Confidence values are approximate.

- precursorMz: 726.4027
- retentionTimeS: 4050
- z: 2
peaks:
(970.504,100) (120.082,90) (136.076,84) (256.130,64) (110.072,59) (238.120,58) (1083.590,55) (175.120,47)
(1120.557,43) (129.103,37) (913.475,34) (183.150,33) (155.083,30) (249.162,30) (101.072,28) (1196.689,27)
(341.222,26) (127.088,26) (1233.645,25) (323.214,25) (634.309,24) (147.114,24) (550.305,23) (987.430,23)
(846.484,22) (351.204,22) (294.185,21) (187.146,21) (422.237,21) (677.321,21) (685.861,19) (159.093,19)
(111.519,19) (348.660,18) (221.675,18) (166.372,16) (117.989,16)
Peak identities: {"147.114": "y1 +K", "294.185": "y2 +F", "422.237": "y4 +GA", "550.305": "y5 +Q", "913.475": "y8 +YSI", "970.504": "y9 +G", "1083.590": "y10 +L", "1196.689": "y11 +L", "155.083": "b2 +GP", "256.130": "b3 +T", "129.103": "y1-H2O", "238.120": "b3-H2O", "351.204": "b4-H2O", "127.088": "a2", "101.072": "imm. Q", "120.082": "imm. F", "136.076": "imm. Y"}
Peptide call: GPTLLGYSIQGAFK (99%)
Chemical formula: C68H106N16O19
Calculated mass: 1450.7820 Da
Matched intensity: 59%
Cleavages seen: 9 of 13
Source protein: Mitochondrial phosphate carrier protein (MIR1, P23641)
Location: 77-90
Observed mass: 1450.791 Da
Specificity: one end was not made by the enzyme

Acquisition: Sample origin: Saccharomyces cerevisiae. The sample: material: mitochondria; genotype: fmp40 deletion; method: Orbitrap Exploris 480, DDA positive mode. The proteins underwent trypsin digestion. MS/MS fragmentation: HCD.